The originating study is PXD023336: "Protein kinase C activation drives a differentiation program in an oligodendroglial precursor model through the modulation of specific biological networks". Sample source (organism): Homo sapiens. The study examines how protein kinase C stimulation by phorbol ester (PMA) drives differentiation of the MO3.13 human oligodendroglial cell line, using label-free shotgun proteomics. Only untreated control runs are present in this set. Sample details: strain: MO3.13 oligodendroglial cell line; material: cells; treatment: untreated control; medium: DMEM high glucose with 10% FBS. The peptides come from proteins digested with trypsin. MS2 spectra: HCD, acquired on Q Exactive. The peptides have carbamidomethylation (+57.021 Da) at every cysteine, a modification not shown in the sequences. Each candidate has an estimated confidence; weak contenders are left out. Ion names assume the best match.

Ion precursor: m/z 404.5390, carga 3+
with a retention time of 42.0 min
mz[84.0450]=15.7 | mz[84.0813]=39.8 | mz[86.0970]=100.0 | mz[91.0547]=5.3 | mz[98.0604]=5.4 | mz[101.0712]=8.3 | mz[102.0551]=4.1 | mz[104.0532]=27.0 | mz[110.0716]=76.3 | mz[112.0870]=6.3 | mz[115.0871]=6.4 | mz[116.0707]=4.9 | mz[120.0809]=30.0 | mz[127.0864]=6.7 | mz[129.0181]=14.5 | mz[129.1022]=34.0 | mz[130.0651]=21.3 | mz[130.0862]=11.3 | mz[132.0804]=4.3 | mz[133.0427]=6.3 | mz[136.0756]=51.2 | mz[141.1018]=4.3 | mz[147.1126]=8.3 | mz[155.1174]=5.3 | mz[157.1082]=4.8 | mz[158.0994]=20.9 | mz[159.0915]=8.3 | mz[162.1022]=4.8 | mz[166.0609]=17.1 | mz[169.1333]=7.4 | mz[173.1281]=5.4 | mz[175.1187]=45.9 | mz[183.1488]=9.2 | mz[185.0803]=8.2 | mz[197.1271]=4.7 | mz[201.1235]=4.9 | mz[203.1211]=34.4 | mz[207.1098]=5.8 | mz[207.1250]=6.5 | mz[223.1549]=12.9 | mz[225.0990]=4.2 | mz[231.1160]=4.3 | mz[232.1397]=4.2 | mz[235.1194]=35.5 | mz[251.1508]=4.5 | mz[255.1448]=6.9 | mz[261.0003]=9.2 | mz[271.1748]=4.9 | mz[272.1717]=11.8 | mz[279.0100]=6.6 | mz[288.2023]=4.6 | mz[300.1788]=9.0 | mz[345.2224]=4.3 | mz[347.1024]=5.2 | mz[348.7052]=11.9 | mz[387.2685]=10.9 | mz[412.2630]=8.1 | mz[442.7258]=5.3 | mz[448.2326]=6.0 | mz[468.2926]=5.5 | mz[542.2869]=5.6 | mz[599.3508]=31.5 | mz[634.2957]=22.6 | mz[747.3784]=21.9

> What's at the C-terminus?
Arginine, i.e. R.

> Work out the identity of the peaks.
y(1)+ 175.12
y(2)+ 288.20
y(3)+ 448.23
y(5)+ 634.30
y(6)+ 747.38
y(7)++ 442.73
b(2)+ 231.12
y(1)-H2O+ 157.11
y(2)-NH3+ 271.17
a(2)+ 203.12
internal GEC 347.10
immonium E-H2O 84.05
immonium L/I 86.10
immonium E 102.06
immonium M 104.05
immonium H 110.07
immonium R-NH3 112.09
immonium C(cam) 133.04

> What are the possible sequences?
MVPHIGECLR
Certainty: 99%

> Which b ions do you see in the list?
b2.